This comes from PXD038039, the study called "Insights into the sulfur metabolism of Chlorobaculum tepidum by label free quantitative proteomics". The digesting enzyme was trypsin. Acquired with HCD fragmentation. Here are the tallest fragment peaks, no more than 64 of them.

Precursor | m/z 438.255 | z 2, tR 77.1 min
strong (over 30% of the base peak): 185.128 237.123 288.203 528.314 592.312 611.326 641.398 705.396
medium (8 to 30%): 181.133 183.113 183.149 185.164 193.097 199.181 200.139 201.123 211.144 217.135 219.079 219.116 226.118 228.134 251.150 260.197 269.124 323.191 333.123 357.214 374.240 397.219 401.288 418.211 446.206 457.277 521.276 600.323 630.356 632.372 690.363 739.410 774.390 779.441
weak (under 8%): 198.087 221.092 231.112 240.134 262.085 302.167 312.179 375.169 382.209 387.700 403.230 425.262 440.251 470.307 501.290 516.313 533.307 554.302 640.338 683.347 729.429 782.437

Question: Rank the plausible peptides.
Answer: GLIAM(ox)NIK
Confidence: 0.99
Alternative assignments: none

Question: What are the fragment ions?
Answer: y_5 = 592.31 | y_5-CH4SO = 528.31 | y_6-CH4SO = 641.40 | y_6 = 705.40 | y_4 = 521.28 | y_3 = 374.24 | y_4-CH4SO = 457.28 | y_2 = 260.20 | y_3-NH3 = 357.21

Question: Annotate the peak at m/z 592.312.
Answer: m/z 592.312 corresponds to y_5, i.e. the last 5 residues (AMNIK), charge 1+.

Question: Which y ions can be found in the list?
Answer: y2, y3, y4, y5 and y6.

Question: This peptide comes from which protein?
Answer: succinate dehydrogenase (CT2042, Q8KAV9), residues 170 to 177.